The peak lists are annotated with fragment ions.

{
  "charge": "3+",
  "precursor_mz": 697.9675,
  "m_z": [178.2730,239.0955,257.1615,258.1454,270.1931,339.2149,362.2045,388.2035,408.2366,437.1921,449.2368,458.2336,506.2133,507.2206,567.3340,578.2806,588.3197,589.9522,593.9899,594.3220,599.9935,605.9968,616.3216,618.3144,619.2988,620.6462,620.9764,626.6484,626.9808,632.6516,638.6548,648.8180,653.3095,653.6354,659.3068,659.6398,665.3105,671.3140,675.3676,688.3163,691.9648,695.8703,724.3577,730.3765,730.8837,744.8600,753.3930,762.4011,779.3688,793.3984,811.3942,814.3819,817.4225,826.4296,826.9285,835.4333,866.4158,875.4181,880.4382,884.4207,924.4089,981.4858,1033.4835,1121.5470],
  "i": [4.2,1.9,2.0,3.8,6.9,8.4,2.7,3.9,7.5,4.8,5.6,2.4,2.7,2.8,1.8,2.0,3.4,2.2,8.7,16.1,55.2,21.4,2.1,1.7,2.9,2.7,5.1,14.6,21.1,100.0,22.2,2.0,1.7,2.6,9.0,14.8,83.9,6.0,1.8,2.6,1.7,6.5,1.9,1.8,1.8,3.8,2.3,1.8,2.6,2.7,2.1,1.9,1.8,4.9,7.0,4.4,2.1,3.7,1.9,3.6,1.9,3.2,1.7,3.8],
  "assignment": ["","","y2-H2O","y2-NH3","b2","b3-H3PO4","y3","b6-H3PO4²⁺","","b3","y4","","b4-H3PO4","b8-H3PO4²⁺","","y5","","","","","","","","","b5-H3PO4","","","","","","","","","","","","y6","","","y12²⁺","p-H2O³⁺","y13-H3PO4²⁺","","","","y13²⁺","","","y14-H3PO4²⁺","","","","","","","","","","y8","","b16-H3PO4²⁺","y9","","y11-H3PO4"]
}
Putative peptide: RLS(+79.97)S(+79.97)LRAS(+79.97)TSKSESSQK - 0.98
Formula: C74H137N26O38P3 | Calculated mass: 2090.8800 Da | Error: +0.3 ppm | Backbone bonds with an ion: 10 of 16 | Order not shown by the fragments: R1-L2, R6-S8, S10-K11, S15-K17

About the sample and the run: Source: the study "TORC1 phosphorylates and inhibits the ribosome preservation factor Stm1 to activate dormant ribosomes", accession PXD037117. The study's record names Saccharomyces cerevisiae and Homo sapiens. Sample conditions: extract: phosphopeptides (Fe(III)-IMAC enrichment). Spectra were acquired on Orbitrap Fusion Lumos.